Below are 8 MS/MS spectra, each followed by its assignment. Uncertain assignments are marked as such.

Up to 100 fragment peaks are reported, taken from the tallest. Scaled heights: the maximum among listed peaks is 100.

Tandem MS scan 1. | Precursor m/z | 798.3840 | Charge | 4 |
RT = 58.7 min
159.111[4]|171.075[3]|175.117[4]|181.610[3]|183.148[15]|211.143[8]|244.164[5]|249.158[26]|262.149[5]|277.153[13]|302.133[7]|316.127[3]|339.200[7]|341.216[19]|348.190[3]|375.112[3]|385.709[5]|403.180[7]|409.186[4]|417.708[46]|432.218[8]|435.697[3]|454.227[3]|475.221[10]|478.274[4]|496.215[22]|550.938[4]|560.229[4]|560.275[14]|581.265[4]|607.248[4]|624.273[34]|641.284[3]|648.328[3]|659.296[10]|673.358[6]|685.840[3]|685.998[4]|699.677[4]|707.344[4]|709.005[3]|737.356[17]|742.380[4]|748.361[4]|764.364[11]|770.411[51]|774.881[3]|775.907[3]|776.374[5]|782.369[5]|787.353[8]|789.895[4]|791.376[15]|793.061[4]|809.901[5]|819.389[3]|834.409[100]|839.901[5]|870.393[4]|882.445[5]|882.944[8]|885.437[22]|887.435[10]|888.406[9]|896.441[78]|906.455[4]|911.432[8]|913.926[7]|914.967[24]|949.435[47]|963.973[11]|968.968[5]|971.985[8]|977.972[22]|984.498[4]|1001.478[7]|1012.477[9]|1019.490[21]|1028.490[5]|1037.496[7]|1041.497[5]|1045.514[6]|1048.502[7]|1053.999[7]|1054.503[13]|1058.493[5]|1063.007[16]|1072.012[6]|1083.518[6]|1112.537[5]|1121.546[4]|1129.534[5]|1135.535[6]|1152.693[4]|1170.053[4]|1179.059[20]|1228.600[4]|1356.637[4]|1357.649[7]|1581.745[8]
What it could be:
1. DSGDGKVQTLGAVEHSPLYTSVDPLQSM[+15.9949]SR (confidence 99%)
Formula: C134H216N38O50S
Bond coverage: 23 of 29
Precursor neutral mass: 3189.507 Da
Fragment matches: [(834.409, "y7"), (896.441, "b18^2"), (770.411, "y7-64"), (949.435, "y8"), (417.708, "y7^2"), (624.273, "y5"), (249.158, "int LY-28"), (496.215, "y4"), (885.437, "y8-64"), (977.972, "b19^2"), (1019.490, "b20-18^2"), (1179.059, "b23^2"), (341.216, "int LGAV"), (737.356, "y6"), (1063.007, "b21-18^2"), (791.376, "b16^2"), (183.148, "int PL-28"), (560.275, "y5-64"), (277.153, "int LY"), (887.435, "b18-18^2"), (475.221, "y8^2"), (659.296, "b7"), (888.406, "b9"), (211.143, "int PL"), (787.353, "b8"), (432.218, "y4-64"), (1581.745, "b16"), (339.200, "int PLQ"), (1001.478, "b10"), (403.180, "int TSVD"), (1357.649, "b14"), (302.133, "int SVD"), (1048.502, "y9"), (673.358, "y6-64"), (1072.012, "b21^2"), (1135.535, "y10"), (968.968, "b19-18^2"), (262.149, "y2"), (1028.490, "b20^2"), (1129.534, "b12"), (782.369, "b16-18^2"), (839.901, "b17^2"), (385.709, "y7-64^2"), (1228.600, "b13"), (560.229, "b6"), (870.393, "b9-18"), (175.117, "y1"), (1170.053, "b23-18^2"), (748.361, "y13-17^2"), (685.998, "b20^3"), (984.498, "y9-64"), (409.186, "y3"), (1121.546, "b22^2"), (607.248, "y5-17"), (641.284, "b7-18"), (454.227, "int DPLQ"), (435.697, "b9-18^2"), (375.112, "b4")]

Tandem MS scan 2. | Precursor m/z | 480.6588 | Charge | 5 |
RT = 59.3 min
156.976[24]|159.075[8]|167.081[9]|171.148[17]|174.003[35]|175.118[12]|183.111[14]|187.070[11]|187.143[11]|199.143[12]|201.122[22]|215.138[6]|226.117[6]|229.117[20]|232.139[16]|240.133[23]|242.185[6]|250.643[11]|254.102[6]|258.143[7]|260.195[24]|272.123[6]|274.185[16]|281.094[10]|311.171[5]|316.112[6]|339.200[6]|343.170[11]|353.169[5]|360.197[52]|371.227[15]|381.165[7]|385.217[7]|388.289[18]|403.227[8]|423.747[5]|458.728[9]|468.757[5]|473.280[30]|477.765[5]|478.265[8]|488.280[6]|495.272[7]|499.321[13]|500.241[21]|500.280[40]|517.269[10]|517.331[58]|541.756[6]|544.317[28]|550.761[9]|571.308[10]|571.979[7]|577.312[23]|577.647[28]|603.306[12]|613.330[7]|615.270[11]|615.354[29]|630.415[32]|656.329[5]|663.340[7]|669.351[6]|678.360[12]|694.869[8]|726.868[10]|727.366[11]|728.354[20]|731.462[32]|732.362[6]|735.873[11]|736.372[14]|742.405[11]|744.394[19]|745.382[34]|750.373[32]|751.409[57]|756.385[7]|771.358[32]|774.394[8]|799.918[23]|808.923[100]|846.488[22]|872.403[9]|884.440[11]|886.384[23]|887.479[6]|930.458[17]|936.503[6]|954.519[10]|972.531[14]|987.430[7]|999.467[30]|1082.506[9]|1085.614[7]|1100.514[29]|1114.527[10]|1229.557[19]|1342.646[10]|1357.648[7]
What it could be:
1. VVINKDTTTIIDGVGEEAAIQGR (confidence 99%)
Formula: C102H175N29O37
Bond coverage: 11 of 22
Precursor neutral mass: 2398.258 Da
Fragment matches: [(360.197, "y3"), (473.280, "y4"), (615.354, "y6"), (544.317, "y5"), (744.394, "y7"), (930.458, "y9"), (171.148, "a2"), (232.139, "y2"), (972.531, "b9"), (199.143, "b2"), (175.118, "y1"), (884.440, "b17-17^2"), (343.170, "y3-17"), (727.366, "y7-17"), (954.519, "b9-18"), (1085.614, "b10"), (756.385, "y15-17^2"), (477.765, "b9-18^2")]

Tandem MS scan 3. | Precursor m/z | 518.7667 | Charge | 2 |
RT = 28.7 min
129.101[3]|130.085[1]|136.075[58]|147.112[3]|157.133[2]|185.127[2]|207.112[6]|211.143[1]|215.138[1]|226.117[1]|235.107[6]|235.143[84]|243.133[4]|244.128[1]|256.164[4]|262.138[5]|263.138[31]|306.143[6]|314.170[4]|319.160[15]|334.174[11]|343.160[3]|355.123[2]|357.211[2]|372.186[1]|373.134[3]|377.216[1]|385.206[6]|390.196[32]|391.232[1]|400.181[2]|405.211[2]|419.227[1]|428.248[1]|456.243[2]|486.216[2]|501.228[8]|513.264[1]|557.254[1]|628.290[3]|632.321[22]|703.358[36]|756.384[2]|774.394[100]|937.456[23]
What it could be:
1. VYAAIEAGDK (confidence 99%)
Formula: C46H73N11O16
Bond coverage: 8 of 9
Precursor neutral mass: 1035.519 Da
Fragment matches: [(774.394, "y8"), (235.143, "a2"), (136.075, "imm. Y"), (703.358, "y7"), (390.196, "y4"), (263.138, "b2"), (937.456, "y9"), (632.321, "y6"), (319.160, "y3"), (334.174, "b3"), (501.228, "y5-18"), (385.206, "int AAIE"), (235.107, "int YA"), (207.112, "int YA-28"), (306.143, "int YAA"), (262.138, "y2"), (256.164, "int AAI"), (314.170, "int AIE"), (243.133, "int IE"), (373.134, "int EAGD"), (147.112, "y1"), (129.101, "y1-18"), (405.211, "b4"), (756.384, "y8-18"), (185.127, "int AI"), (157.133, "int AI-28"), (372.186, "y4-18"), (419.227, "int YAAI"), (130.085, "y1-17"), (215.138, "int IE-28"), (377.216, "a4"), (244.128, "y2-18")]

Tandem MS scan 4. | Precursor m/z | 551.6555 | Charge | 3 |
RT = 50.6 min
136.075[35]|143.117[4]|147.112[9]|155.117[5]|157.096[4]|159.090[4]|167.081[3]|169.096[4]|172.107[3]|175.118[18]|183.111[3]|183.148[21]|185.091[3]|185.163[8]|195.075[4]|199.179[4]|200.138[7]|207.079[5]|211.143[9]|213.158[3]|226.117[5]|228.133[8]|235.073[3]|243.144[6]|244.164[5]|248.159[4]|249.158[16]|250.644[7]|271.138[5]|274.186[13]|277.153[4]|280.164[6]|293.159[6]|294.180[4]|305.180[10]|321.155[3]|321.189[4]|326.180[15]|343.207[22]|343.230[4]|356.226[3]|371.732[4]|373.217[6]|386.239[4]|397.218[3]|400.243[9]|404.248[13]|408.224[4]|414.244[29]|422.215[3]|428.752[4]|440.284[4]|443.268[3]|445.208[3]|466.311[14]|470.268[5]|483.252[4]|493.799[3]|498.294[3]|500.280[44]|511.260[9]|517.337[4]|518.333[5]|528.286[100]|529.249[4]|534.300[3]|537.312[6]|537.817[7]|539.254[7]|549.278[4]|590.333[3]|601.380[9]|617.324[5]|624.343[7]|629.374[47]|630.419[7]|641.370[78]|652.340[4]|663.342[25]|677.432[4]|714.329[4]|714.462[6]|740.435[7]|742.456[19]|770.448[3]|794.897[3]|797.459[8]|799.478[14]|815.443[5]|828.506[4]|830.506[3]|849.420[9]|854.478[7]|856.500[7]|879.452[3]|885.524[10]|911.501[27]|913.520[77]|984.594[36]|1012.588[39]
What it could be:
1. RPVLYLGGGVINAPAR (confidence 99%)
Formula: C75H125N23O19
Bond coverage: 11 of 15
Precursor neutral mass: 1651.945 Da
Fragment matches: [(528.286, "y5"), (641.370, "y6"), (913.520, "b9"), (629.374, "b5"), (1012.588, "b10"), (984.594, "a10"), (136.075, "imm. Y"), (414.244, "y4"), (911.501, "y10"), (343.207, "y3"), (742.456, "b6"), (175.118, "y1"), (249.158, "int LY-28"), (326.180, "y3-17"), (466.311, "b4"), (799.478, "b7"), (885.524, "a9"), (511.260, "y5-17"), (601.380, "a5"), (400.243, "b7^2"), (228.133, "int IN"), (185.163, "int VL-28"), (797.459, "y8"), (856.500, "b8"), (740.435, "y7"), (624.343, "y6-17"), (854.478, "y9"), (200.138, "int IN-28"), (714.462, "a6"), (271.138, "int GGGV"), (277.153, "int LY"), (157.096, "int GV"), (169.096, "int AP"), (321.189, "y6^2"), (371.732, "b6^2"), (828.506, "a8"), (428.752, "b8^2"), (397.218, "y4-17"), (172.107, "y3^2"), (213.158, "int VL")]

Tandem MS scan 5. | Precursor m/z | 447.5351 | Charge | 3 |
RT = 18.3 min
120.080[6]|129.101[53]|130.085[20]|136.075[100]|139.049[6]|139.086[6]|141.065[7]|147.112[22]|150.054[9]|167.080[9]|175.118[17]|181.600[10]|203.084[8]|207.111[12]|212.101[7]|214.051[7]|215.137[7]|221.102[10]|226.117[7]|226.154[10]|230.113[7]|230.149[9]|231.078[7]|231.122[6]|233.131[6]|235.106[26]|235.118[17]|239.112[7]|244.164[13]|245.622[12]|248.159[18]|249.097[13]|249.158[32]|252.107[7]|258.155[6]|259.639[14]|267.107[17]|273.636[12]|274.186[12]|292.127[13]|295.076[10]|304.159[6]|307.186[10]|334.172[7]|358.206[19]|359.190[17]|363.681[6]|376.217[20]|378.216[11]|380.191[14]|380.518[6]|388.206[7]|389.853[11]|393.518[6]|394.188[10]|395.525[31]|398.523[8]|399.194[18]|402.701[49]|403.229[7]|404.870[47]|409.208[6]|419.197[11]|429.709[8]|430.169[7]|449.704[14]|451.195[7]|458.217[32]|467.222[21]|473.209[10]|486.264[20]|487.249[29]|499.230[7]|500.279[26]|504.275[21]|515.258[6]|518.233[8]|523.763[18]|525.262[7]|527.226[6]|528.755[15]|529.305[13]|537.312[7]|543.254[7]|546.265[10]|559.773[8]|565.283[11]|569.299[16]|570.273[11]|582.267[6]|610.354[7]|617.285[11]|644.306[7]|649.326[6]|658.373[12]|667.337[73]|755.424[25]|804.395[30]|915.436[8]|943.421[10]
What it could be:
1. M[+15.9949]M[+15.9949]LEHYQQTK (confidence 99%)
Formula: C56H89N15O19S2
Bond coverage: 9 of 9
Precursor neutral mass: 1339.583 Da
Fragment matches: [(136.075, "imm. Y"), (667.337, "y5"), (129.101, "y1-18"), (402.701, "y6^2"), (458.217, "y7-18^2"), (804.395, "y6"), (487.249, "y4-17"), (147.112, "y1"), (467.222, "y7^2"), (504.275, "y4"), (130.085, "y1-17"), (486.264, "y4-18"), (376.217, "y3"), (358.206, "y3-18"), (248.159, "y2"), (523.763, "y8^2"), (359.190, "y3-17"), (380.191, "int LEH"), (295.076, "b2"), (394.188, "y6-17^2"), (230.149, "y2-18"), (398.523, "y9^3"), (231.078, "b2-64"), (543.254, "int LEHY"), (334.172, "y5^2"), (430.169, "int EHY"), (527.226, "int M[+15.9949]LEH"), (649.326, "y5-18")]

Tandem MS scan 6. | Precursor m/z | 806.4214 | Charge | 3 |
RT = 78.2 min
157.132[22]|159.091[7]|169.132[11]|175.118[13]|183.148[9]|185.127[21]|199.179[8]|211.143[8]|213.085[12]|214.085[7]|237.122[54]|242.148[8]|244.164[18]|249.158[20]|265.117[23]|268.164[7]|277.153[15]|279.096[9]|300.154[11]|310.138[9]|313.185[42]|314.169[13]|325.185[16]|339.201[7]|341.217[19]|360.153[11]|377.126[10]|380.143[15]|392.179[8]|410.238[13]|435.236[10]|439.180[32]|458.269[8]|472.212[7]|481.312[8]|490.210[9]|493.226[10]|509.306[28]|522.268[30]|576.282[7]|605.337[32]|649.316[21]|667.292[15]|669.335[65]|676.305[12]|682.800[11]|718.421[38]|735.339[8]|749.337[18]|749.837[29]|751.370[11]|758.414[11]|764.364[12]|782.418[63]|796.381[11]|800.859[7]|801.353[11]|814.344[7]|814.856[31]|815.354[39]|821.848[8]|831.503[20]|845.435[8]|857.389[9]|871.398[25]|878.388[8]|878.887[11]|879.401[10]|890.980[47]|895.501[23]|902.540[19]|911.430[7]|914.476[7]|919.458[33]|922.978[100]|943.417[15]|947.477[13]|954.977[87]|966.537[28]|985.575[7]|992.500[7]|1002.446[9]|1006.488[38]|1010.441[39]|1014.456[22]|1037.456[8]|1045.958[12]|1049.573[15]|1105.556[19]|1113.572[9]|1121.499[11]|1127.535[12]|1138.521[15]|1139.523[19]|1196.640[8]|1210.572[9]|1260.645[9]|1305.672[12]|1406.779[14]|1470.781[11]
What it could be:
1. ALQPVPPDEPLFM[+15.9949]ALLFSM[+15.9949]LR (confidence 99%)
Formula: C112H177N25O30S2
Bond coverage: 14 of 20
Precursor neutral mass: 2416.242 Da
Fragment matches: [(922.978, "y16-64^2"), (954.977, "y16^2"), (669.335, "y5"), (782.418, "y6"), (313.185, "b3"), (718.421, "y6-64"), (605.337, "y5-64"), (439.180, "int PPDE"), (522.268, "y4"), (966.537, "y8"), (509.306, "b5"), (895.501, "y7"), (157.132, "a2"), (649.316, "int PPDEPL"), (185.127, "b2"), (831.503, "y7-64"), (902.540, "y8-64"), (325.185, "int QPV"), (1049.573, "y9-64"), (1406.779, "y12-64"), (175.118, "y1"), (947.477, "b9"), (410.238, "b4"), (1470.781, "y12"), (435.236, "y3"), (1113.572, "y9"), (310.138, "int PPD"), (1260.645, "y10"), (481.312, "a5"), (1196.640, "y10-64"), (458.269, "y4-64"), (576.282, "int PLFM[+15.9949]A"), (339.201, "int LQP")]

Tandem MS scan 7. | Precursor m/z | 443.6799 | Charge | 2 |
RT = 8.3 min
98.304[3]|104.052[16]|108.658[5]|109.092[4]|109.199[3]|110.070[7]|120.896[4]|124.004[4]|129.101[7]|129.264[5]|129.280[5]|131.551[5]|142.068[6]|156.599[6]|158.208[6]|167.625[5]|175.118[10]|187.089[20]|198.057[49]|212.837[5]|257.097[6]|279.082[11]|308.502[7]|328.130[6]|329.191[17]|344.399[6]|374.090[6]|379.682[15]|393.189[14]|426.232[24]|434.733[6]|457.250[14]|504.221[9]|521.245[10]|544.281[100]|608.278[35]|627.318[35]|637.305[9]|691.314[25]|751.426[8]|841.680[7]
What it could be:
1. M[+15.9949]MSQAM[+15.9949]R (confidence 55%)
2. MM[+15.9949]SQAM[+15.9949]R (confidence 40%)
The fragments leave the site open.
Precursor neutral mass: 885.345 Da
Fragment matches (best match): [(544.281, "y5-64"), (608.278, "y5"), (329.191, "y3-64"), (104.052, "imm. M"), (457.250, "y4-64"), (393.189, "y3"), (279.082, "b2"), (175.118, "y1"), (521.245, "y4"), (504.221, "y4-17")]

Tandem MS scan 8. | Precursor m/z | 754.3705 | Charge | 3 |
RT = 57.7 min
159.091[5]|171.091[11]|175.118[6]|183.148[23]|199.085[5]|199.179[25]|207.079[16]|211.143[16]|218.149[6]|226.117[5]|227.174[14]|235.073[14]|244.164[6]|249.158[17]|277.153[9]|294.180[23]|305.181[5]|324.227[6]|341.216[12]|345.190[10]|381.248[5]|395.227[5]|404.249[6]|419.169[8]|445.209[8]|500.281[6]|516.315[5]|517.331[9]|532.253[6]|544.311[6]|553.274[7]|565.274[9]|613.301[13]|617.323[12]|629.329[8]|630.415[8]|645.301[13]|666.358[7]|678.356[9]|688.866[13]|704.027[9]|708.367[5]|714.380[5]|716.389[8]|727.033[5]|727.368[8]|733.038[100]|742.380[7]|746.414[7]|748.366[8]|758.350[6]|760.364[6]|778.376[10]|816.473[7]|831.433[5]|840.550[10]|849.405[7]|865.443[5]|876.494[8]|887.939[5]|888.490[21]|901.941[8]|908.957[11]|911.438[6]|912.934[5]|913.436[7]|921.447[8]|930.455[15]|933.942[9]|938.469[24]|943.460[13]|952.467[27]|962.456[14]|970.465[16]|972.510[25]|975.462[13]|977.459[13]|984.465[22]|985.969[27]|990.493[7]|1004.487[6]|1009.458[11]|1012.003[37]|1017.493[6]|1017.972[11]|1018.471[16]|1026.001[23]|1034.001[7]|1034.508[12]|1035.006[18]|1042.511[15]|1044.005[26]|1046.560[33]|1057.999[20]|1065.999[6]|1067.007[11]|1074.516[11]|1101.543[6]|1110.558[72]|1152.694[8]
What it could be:
1. ILESFRPEERFPM[+15.9949]MSTFK (confidence 85%)
2. ILESFRPEERFPMM[+15.9949]STFK (confidence 15%)
The fragments leave the site open.
Formula: C102H157N25O29S2
Bond coverage: 10 of 17
Precursor neutral mass: 2260.090 Da
Fragment matches (best match): [(733.038, "precursor-64^3"), (985.969, "y16-64^2"), (199.179, "a2"), (972.510, "b8"), (294.180, "y2"), (984.465, "b16^2"), (1057.999, "b17^2"), (1018.471, "y16^2 M+1"), (1042.511, "y17-64^2"), (227.174, "b2"), (975.462, "b16-18^2"), (645.301, "y10^2"), (613.301, "y5"), (1017.972, "y16^2"), (1074.516, "y17^2"), (1009.458, "y16-17^2"), (933.942, "b15^2"), (277.153, "y2-17"), (629.329, "b10^2"), (748.366, "precursor-18^3"), (742.380, "b12-18^2"), (746.414, "b6"), (1101.543, "b9"), (758.350, "y12^2"), (1065.999, "y17-17^2"), (395.227, "y3")]

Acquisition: Cleaved with trypsin. The instrument in this experiment was Orbitrap Fusion Lumos; ions were fragmented by HCD.